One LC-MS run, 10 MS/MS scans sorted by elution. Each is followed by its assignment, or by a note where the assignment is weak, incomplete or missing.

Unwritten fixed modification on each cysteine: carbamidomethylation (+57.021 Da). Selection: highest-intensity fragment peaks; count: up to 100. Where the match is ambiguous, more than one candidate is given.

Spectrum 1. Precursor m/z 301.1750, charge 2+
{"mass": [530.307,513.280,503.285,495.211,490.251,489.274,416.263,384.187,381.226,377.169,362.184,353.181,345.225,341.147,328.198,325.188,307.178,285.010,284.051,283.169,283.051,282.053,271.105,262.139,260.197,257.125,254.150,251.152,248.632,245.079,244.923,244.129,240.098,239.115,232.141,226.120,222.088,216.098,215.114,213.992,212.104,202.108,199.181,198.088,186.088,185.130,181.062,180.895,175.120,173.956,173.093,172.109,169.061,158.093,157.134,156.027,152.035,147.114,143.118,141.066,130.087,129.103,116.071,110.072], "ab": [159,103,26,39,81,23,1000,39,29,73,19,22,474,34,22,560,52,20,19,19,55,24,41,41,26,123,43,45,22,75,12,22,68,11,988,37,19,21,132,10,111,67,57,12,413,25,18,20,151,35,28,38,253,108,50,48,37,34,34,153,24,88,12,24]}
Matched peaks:
* 157.13 = AI-CO internal
* 158.09 = a2
* 169.06 = b2-NH3
* 175.12 = y1
* 185.13 = AI internal
* 186.09 = b2
* 215.11 = y2-NH3
* 232.14 = y2
* 239.12 = b3-H2O
* 240.10 = b3-NH3
* 257.13 = b3
* 328.20 = y3-NH3
* 345.23 = y3
* 353.18 = b4-NH3
* 416.26 = y4
* 513.28 = y5-NH3
* 530.31 = y5
Likeliest peptide: ANAIGR - high, 99%
Residues whose order the peaks leave open: none

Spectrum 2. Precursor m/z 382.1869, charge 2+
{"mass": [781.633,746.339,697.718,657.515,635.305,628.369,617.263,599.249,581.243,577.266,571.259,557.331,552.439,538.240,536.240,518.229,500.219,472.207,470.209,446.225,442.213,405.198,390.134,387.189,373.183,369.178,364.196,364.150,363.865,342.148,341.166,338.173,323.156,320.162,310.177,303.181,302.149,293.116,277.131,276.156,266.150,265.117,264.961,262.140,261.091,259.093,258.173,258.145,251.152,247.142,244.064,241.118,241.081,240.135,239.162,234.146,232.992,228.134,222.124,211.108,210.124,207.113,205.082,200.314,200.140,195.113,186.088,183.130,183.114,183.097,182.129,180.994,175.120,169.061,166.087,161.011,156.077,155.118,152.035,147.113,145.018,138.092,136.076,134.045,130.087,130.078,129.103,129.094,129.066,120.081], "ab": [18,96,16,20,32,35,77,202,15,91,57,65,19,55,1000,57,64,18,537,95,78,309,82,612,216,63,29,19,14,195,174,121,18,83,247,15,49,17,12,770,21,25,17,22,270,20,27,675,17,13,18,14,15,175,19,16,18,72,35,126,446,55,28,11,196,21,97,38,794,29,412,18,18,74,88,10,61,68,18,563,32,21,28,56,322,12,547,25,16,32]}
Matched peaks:
* 129.10 = y1-H2O
* 130.09 = y1-NH3
* 147.11 = y1
* 200.14 = a2
* 210.12 = b2-H2O
* 211.11 = b2-NH3
* 228.13 = b2
* 241.08 = EE-H2O internal
* 258.15 = y2-H2O
* 259.09 = EE internal
* 261.09 = ME internal
* 276.16 = y2
* 341.17 = b3-H2O
* 342.15 = b3-NH3
* 373.18 = precursor-H2O²⁺
* 387.19 = y3-H2O
* 390.13 = MEE internal
* 405.20 = y3
* 470.21 = b4-H2O
* 518.23 = y4-H2O
* 536.24 = y4
* 599.25 = b5-H2O
* 617.26 = b5
* 635.31 = y5
Likeliest peptide: QVMEEK - high, 99%
Residues whose order the peaks leave open: none

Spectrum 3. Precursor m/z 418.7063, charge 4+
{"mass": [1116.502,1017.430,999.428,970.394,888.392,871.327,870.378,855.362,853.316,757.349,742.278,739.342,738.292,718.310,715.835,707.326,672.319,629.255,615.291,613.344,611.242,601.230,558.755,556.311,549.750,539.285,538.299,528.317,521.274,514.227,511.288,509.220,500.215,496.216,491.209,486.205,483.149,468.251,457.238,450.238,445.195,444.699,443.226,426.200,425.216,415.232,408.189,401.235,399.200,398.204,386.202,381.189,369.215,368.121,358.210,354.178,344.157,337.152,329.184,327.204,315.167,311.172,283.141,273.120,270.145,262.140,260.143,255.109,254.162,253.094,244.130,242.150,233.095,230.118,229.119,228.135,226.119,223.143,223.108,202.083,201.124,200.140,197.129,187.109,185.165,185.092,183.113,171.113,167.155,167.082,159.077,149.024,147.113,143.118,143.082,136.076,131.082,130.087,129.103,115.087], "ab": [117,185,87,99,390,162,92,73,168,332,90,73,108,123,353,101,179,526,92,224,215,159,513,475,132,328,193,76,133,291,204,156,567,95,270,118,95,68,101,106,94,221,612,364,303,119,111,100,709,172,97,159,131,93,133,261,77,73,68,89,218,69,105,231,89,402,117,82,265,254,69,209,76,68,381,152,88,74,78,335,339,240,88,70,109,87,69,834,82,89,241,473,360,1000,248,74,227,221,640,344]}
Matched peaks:
* 115.09 = AA-CO internal
* 129.10 = y1-H2O
* 130.09 = y1-NH3
* 131.08 = AS-CO internal
* 143.08 = AA internal
* 143.12 = a2
* 147.11 = y1
* 159.08 = AS internal
* 171.11 = b2
* 200.14 = NI-CO internal
* 201.12 = VQ(deam)-CO internal
* 202.08 = SN internal
* 228.14 = NI internal
* 229.12 = VQ(deam) internal
* 242.15 = b3
* 244.13 = y2-H2O
* 253.09 = DH internal
* 255.11 = ASN-H2O internal
* 260.14 = MK internal
* 262.14 = y2
* 273.12 = ASN internal
* 311.17 = b4-H2O
* 315.17 = SNI internal
* 327.20 = NIV internal
* 329.18 = b4
* 344.16 = AASN internal
* 368.12 = DDH internal
* 381.19 = y3-H2O
* 386.20 = ASNI internal
* 399.20 = y3
* 415.23 = a5
* 425.22 = b5-H2O
* 426.20 = b5-NH3
* 443.23 = b5
* 444.70 = y7²⁺
* 483.15 = DDHD internal
* 496.22 = y4-H2O
* 500.22 = y8-H2O²⁺
* 509.22 = y8²⁺
* 514.23 = y4
* 528.32 = a6
* 538.30 = b6-H2O
* 539.29 = b6-NH3
* 549.75 = y9-H2O²⁺
* 556.31 = b6
* 558.76 = y9²⁺
* 611.24 = y5-H2O
* 615.29 = y10²⁺
* 629.26 = y5
* 672.32 = y11²⁺
* 707.33 = y12-NH3²⁺
* 715.84 = y12²⁺
* 739.34 = y6-H2O
* 757.35 = y6
* 870.38 = y7-H2O
* 888.39 = y7
* 999.43 = y8-H2O
* 1017.43 = y8
* 1116.50 = y9
Likeliest peptide: VAASNIVQ(deam)MKDDHDK - high, 99%
Residues whose order the peaks leave open: V1-A2

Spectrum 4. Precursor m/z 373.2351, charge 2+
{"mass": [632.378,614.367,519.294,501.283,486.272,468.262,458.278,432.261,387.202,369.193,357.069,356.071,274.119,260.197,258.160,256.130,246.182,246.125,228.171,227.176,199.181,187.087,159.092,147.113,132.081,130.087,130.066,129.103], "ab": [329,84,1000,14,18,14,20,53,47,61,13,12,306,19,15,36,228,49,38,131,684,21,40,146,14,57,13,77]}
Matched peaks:
* 129.10 = y1-H2O
* 130.09 = y1-NH3
* 147.11 = y1
* 159.09 = immonium W
* 199.18 = a2
* 227.18 = b2
* 228.17 = y2-H2O
* 246.13 = SW-CO internal
* 246.18 = y2
* 274.12 = SW internal
* 369.19 = LSW-H2O internal
* 387.20 = LSW internal
* 432.26 = y3
* 486.27 = LSWV internal
* 501.28 = y4-H2O
* 519.29 = y4
* 614.37 = y5-H2O
* 632.38 = y5
Likeliest peptide: LLSWVK - high, 99%
Residues whose order the peaks leave open: none

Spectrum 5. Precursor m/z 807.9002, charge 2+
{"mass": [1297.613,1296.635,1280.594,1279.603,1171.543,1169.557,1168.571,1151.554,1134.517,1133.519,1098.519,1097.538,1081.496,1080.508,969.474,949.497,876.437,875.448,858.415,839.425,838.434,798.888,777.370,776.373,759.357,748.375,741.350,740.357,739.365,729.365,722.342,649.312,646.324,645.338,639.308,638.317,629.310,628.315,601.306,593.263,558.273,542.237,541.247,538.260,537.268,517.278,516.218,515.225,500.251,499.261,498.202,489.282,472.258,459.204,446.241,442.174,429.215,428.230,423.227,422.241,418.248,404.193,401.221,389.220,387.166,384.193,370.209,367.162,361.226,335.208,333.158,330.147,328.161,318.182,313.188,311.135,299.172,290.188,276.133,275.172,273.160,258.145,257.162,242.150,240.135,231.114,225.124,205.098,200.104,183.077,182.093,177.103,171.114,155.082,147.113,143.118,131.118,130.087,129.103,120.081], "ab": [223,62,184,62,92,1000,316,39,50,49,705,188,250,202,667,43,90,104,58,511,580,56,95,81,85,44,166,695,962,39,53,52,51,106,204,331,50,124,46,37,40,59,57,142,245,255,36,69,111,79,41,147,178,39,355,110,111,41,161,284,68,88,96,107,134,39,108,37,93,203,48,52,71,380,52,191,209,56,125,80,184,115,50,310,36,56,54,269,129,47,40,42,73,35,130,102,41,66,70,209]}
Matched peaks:
* 120.08 = immonium F
* 129.10 = y1-H2O
* 130.09 = y1-NH3
* 143.12 = GI-CO internal
* 147.11 = y1
* 171.11 = GI internal
* 177.10 = a2
* 200.10 = QA internal
* 205.10 = b2
* 242.15 = IQ internal
* 257.16 = y2-H2O
* 258.15 = y2-NH3
* 275.17 = y2
* 276.13 = FQ internal
* 290.19 = a3
* 299.17 = GIQ internal
* 313.19 = IQA internal
* 318.18 = b3
* 370.21 = GIQA internal
* 418.25 = a4
* 422.24 = y3
* 428.23 = b4-H2O
* 429.22 = b4-NH3
* 446.24 = b4
* 489.28 = a5
* 500.25 = b5-NH3
* 517.28 = b5
* 537.27 = y4
* 541.25 = y9-NH3²⁺
* 628.32 = b6-H2O
* 638.32 = y5
* 646.32 = b6
* 649.31 = y11²⁺
* 722.34 = y6-NH3
* 739.37 = y6
* 759.36 = b7-H2O
* 777.37 = b7
* 798.89 = precursor-H2O²⁺
* 838.43 = y7
* 858.42 = b8-H2O
* 876.44 = b8
* 969.47 = y8
* 1080.51 = y9-H2O
* 1081.50 = y9-NH3
* 1098.52 = y9
* 1151.55 = y10-H2O
* 1169.56 = y10
* 1279.60 = y11-H2O
* 1280.59 = y11-NH3
* 1297.61 = y11
Likeliest peptide: FGIQAQ(deam)MVTTDFQK - high, 99%
Residues whose order the peaks leave open: F1-G2

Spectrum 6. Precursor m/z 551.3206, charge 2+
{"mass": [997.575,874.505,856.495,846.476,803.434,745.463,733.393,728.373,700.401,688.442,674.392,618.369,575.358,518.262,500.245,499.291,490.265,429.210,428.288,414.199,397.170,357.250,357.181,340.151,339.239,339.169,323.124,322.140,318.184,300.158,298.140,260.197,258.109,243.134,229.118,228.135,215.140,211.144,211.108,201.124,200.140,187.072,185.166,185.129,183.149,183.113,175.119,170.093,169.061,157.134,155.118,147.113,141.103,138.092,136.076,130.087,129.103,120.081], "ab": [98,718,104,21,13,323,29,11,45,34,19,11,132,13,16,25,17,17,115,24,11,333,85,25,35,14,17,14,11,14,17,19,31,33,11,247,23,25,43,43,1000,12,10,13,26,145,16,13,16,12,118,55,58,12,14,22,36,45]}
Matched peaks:
* 120.08 = immonium F
* 129.10 = y1-H2O
* 130.09 = y1-NH3
* 147.11 = y1
* 183.15 = PL-CO internal
* 187.07 = Q(deam)G internal
* 200.14 = a2
* 211.11 = b2-NH3
* 211.14 = PL internal
* 215.14 = IQ(deam)-CO internal
* 228.14 = b2
* 243.13 = IQ(deam) internal
* 260.20 = y2
* 300.16 = IQ(deam)G internal
* 318.18 = GLF internal
* 339.17 = b3-H2O
* 339.24 = y3-H2O
* 340.15 = b3-NH3
* 357.18 = b3
* 357.25 = y3
* 397.17 = b4-NH3
* 414.20 = b4
* 428.29 = y4
* 575.36 = y5
* 688.44 = y6
* 745.46 = y7
* 874.51 = y8
Likeliest peptide: NIQ(deam)GLFAPLK - high, 99%
Residues whose order the peaks leave open: N1-I2

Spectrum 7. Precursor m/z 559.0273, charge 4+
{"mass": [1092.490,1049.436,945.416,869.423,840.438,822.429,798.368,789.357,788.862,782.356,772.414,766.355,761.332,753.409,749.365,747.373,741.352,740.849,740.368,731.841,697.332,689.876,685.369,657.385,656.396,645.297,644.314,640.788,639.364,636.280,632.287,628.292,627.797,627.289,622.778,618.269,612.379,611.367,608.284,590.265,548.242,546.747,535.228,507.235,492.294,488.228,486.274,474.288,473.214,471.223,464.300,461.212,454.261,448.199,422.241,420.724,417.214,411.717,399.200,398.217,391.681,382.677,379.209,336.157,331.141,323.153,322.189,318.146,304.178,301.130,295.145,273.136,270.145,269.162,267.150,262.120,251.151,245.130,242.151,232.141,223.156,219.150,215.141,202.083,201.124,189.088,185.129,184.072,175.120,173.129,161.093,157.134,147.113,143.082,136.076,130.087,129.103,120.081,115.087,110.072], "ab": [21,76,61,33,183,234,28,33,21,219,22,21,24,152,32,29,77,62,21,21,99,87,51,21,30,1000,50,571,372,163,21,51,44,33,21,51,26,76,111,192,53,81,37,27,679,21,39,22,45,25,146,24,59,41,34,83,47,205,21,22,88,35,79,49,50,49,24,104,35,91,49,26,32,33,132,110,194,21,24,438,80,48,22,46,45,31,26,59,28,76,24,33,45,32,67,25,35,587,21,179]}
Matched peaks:
* 110.07 = immonium H
* 120.08 = immonium F
* 136.08 = immonium Y
* 157.13 = LA-CO internal
* 161.09 = TS-CO internal
* 173.13 = SI-CO internal
* 175.12 = y1
* 184.07 = NS-H2O internal
* 185.13 = LA internal
* 189.09 = TS internal
* 201.12 = SI internal
* 202.08 = NS internal
* 215.14 = IT internal
* 223.16 = a2
* 232.14 = y2
* 242.15 = LAG internal
* 251.15 = b2
* 262.12 = FN internal
* 273.14 = YH-CO internal
* 301.13 = YH internal
* 304.18 = b3-H2O
* 318.15 = TSF-H2O internal
* 322.19 = b3
* 323.15 = y6²⁺
* 336.16 = TSF internal
* 379.21 = b4
* 382.68 = y7-H2O²⁺
* 391.68 = y7²⁺
* 411.72 = b8-H2O²⁺
* 420.72 = b8²⁺
* 448.20 = FYH internal
* 461.21 = y4
* 464.30 = a5
* 473.21 = y8²⁺
* 474.29 = b5-H2O
* 492.29 = b5
* 535.23 = SFYH internal
* 546.75 = y9²⁺
* 548.24 = y5
* 590.27 = y10²⁺
* 611.37 = a6
* 627.29 = y6-H2O
* 639.36 = b6
* 640.79 = y11²⁺
* 645.30 = y6
* 697.33 = y12²⁺
* 731.84 = y13-H2O²⁺
* 740.85 = y13²⁺
* 741.35 = y13²⁺ M+1
* 753.41 = b7
* 782.36 = y7
* 788.86 = y14-H2O²⁺
* 789.36 = y14-NH3²⁺
* 822.43 = b8-H2O
* 840.44 = b8
* 945.42 = y8
* 1092.49 = y9
Likeliest peptide: HLAGLFNSITSFYHPSNN(deam)GR - high, 98%
Residues whose order the peaks leave open: H1-L2, N17-N18

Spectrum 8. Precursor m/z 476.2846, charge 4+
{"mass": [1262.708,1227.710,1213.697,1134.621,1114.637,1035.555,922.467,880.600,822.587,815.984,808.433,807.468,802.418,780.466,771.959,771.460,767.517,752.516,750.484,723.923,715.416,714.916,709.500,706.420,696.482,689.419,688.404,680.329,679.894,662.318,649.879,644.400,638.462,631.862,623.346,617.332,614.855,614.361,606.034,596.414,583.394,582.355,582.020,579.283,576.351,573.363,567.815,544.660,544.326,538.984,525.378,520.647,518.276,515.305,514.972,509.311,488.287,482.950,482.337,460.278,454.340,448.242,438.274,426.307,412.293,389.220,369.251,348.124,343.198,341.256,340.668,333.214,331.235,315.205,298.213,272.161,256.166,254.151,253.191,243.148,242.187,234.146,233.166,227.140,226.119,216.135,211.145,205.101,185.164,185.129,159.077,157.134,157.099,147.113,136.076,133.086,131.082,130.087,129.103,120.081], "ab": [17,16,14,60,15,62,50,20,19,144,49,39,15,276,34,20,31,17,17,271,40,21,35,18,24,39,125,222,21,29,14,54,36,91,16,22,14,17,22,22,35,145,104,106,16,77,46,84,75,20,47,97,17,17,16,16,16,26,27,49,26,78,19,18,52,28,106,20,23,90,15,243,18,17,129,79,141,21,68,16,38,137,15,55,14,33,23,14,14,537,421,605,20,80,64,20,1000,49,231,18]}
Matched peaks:
* 129.10 = y1-H2O
* 130.09 = y1-NH3
* 131.08 = a2
* 147.11 = y1
* 157.13 = AL-CO internal
* 159.08 = b2
* 185.13 = AL internal
* 216.14 = y2-H2O
* 234.15 = y2
* 242.19 = IK internal
* 243.15 = NK internal
* 254.15 = b3-H2O
* 256.17 = ALA internal
* 272.16 = b3
* 298.21 = LAL internal
* 315.21 = y3-H2O
* 333.21 = y3
* 340.67 = y6²⁺
* 341.26 = IKV internal
* 343.20 = b4
* 348.12 = TMD internal
* 369.25 = ALAL internal
* 412.29 = AIKV internal
* 426.31 = LAIK internal
* 438.27 = b5-H2O
* 448.24 = y4
* 454.34 = IKVL internal
* 482.95 = y13³⁺
* 509.31 = b6-H2O
* 518.28 = y9²⁺
* 520.65 = y14³⁺
* 544.33 = y15³⁺
* 544.66 = y15³⁺ M+1
* 567.82 = y10²⁺
* 579.28 = y5
* 582.02 = y16³⁺
* 582.36 = y16³⁺ M+1
* 623.35 = y11-NH3²⁺
* 631.86 = y11²⁺
* 662.32 = y6-H2O
* 679.89 = y12-NH3²⁺
* 680.33 = y6
* 688.40 = y12²⁺
* 714.92 = y13-H2O²⁺
* 715.42 = y13-NH3²⁺
* 723.92 = y13²⁺
* 750.48 = b8-H2O
* 771.46 = y14-H2O²⁺
* 771.96 = y14-NH3²⁺
* 780.47 = y14²⁺
* 807.47 = y15-NH3²⁺
* 815.98 = y15²⁺
* 922.47 = y8
* 1035.56 = y9
* 1134.62 = y10
* 1262.71 = y11
Likeliest peptide: SALALAIKVLNKTMDVSK - high, 99%
Residues whose order the peaks leave open: S1-A2, N11-K12

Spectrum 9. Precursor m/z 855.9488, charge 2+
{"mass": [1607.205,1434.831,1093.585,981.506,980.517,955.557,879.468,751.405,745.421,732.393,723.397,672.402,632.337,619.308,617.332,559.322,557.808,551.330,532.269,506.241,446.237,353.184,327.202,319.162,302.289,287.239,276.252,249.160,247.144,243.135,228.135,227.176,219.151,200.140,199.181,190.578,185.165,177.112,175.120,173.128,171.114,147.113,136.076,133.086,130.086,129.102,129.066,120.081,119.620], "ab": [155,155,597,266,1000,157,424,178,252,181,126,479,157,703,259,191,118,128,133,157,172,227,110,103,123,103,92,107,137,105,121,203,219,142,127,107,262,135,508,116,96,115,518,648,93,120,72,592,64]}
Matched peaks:
* 120.08 = immonium F
* 175.12 = y1
* 199.18 = LI-CO internal
* 219.15 = a2
* 227.18 = LI internal
* 243.14 = LE internal
* 247.14 = b2
* 532.27 = y4
* 617.33 = b5
* 619.31 = y5
* 723.40 = y12-H2O²⁺
* 732.39 = y6
* 879.47 = y7
* 980.52 = y8
* 1093.59 = y9
Likeliest peptide: FVEQLITFLSLEDR selected as M+1 - medium, 70%; else FVEQ(deam)LITFLSLEDR - very low, 20%

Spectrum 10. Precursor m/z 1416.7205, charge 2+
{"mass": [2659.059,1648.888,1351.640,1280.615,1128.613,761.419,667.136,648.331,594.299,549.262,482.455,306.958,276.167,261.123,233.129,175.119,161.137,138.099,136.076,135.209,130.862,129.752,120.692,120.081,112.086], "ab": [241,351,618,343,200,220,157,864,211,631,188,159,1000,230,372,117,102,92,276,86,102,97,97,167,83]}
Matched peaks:
* 112.09 = immonium R-NH3
* 120.08 = immonium F
* 136.08 = immonium Y
* 175.12 = y1
* 233.13 = PY-CO internal
* 261.12 = PY internal
* 276.17 = y2
* 549.26 = y5
* 594.30 = b5
* 648.33 = y6
* 761.42 = y7
* 1280.62 = y12
* 1351.64 = y13
Likeliest peptide: FSPYVFNGGTILAIAGEDFAIVASDTR selected as M+1 - fairly high, 90%
Residues whose order the peaks leave open: F1-V5, F6-I14, G16-A20, A23-D25

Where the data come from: Sample organism: Homo sapiens. The proteins were cleaved with trypsin. Fragmentation used: HCD.